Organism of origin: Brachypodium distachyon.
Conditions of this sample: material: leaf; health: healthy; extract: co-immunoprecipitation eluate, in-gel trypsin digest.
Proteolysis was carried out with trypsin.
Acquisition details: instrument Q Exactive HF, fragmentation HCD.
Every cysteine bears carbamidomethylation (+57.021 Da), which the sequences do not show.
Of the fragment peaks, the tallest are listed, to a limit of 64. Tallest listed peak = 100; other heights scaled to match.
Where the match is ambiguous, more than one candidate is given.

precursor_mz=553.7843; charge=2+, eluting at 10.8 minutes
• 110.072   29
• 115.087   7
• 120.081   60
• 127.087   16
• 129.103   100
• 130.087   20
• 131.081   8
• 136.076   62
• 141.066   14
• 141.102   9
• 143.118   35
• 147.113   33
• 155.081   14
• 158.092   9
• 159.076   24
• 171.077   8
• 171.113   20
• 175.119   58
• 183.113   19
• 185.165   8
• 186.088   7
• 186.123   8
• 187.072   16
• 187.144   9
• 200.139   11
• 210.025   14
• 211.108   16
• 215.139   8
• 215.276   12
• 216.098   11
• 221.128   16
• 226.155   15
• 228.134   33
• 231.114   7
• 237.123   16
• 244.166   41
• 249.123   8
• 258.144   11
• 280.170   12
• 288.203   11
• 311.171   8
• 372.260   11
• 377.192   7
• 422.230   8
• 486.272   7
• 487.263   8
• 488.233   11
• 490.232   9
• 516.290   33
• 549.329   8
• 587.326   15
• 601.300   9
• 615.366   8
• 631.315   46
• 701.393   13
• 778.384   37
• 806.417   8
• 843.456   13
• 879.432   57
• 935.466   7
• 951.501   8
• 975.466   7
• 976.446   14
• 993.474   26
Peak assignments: y1 175.119, y2 288.203, y4 516.290, y5 631.315, y6 778.384, y7 879.432, y8 993.474, b2 228.134, y1-NH3 158.092, y8-H2O 975.466, y8-NH3 976.446, y8-H2O++ 488.233, b2-NH3 211.108, b3-H2O 311.171, a2 200.139, immonium F 120.081
Ranking:
- INTFDNNLR, 99%
Modifications: none; Formula: C47H75N15O16; Precursor mass error: +2.2 ppm; Share of listed intensity explained: 36%; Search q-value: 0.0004; Protein: Peptide deformylase (LOC100821406, I1HPS4); Protein positions: 95-103; Organism: Brachypodium distachyon; Observed mass: 1105.554 Da; Order taken from the database: none